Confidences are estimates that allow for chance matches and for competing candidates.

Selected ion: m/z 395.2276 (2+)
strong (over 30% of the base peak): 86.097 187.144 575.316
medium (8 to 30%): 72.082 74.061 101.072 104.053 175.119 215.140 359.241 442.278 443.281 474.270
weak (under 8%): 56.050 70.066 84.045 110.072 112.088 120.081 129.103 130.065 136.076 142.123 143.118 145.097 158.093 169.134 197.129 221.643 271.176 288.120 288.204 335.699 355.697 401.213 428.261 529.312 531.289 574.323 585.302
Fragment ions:
m/z 175.119: y1
m/z 288.204: y2
m/z 359.241: y3
m/z 474.270: y4
m/z 575.316: y5
m/z 215.140: b2
m/z 158.093: y1-NH3
m/z 271.176: y2-NH3
m/z 335.699: y6-H2O++
m/z 197.129: b2-H2O
m/z 74.061: a1
m/z 187.144: a2
m/z 288.120: internal-TDA
m/z 86.097: imm(L/I)
m/z 112.088: imm(R-NH3)
Peptide candidates:
* TLTDALR (99%)
Molecular formula: C33H60N10O12; Calculated monoisotopic mass: 788.4392 Da; Share of listed intensity explained: 71%; Bond coverage: 5 of 6; From protein: Trehalase (FRAAL4527, Q0RH64); Taxon: Frankia alni

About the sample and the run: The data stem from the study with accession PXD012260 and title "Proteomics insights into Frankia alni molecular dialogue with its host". Material from Frankia alni ACN14a was analysed. Protease for the digest: trypsin. Tandem mass spectra were obtained on Q Exactive.